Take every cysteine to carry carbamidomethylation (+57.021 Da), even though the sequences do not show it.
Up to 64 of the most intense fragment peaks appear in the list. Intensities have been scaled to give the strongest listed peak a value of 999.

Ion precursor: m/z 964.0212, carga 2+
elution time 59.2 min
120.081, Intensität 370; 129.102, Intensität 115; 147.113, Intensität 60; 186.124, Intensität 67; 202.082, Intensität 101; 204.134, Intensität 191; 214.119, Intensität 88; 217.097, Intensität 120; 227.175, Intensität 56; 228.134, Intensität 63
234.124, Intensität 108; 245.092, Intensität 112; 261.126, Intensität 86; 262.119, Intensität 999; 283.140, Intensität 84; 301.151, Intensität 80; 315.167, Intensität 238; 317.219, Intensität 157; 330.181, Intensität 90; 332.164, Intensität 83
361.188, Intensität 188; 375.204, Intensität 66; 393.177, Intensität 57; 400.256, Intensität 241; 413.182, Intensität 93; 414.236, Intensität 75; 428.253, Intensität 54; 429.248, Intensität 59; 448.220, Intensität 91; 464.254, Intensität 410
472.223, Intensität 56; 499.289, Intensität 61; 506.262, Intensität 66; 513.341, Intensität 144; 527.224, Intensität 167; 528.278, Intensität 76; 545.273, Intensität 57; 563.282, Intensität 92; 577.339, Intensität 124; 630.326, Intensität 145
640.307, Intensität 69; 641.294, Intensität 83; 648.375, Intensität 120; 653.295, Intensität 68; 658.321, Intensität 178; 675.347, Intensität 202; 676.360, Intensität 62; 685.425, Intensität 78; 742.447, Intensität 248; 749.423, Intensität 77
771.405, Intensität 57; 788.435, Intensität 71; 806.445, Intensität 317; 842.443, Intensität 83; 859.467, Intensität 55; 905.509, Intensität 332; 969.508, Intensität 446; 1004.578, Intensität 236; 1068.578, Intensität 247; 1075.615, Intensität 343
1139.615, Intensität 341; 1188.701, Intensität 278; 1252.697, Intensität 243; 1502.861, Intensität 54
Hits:
- FNVSNLLAVYGTAIM(ox)LGK (prob. 99%)
PTMs: oxidation on M15
Formula: C88H143N21O25S
Precursor mass error: -0.3 ppm
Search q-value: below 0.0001
Protein's organism: Prevotella intermedia
Annotated peaks: 147.113 [y1], 204.134 [y2], 317.219 [y3], 464.254 [y4], 577.339 [y5], 648.375 [y6], 749.423 [y7], 806.445 [y8], 969.508 [y9], 1068.578 [y10], 1139.615 [y11], 1252.697 [y12], 262.119 [b2], 361.188 [b3], 448.220 [b4], 675.347 [b6], 788.435 [b7], 859.467 [b8], 129.102 [y1-H2O], 186.124 [y2-H2O], 400.256 [y4-CH4SO], 513.341 [y5-CH4SO], 685.425 [y7-CH4SO], 742.447 [y8-CH4SO], 905.509 [y9-CH4SO], 1004.578 [y10-CH4SO], 1075.615 [y11-CH4SO], 1188.701 [y12-CH4SO], 1502.861 [y15-CH4SO], 245.092 [b2-NH3], 658.321 [b6-NH3], 771.405 [b7-NH3], 842.443 [b8-NH3], 234.124 [a2], 202.082 [internal SN], 214.119 [internal NV], 227.175 [internal LL], 228.134 [internal NL], 261.126 [internal IM(ox)], 283.140 [internal NVS-H2O], 301.151 [internal NVS], 315.167 [internal SNL], 332.164 [internal AIM(ox)], 393.177 [internal YGTA], 414.236 [internal VSNL], 428.253 [internal SNLL], 120.081 [immonium F]

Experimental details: This sample is of Prevotella intermedia ATCC 25611 = DSM 20706 origin. Conditions of this sample: strain: ATCC 25611; medium: brain-heart infusion and tryptic soy broth with hemin, vitamin K and cysteine; time: 24 h growth. Proteolysis: trypsin. Which instrument? Orbitrap Fusion Lumos.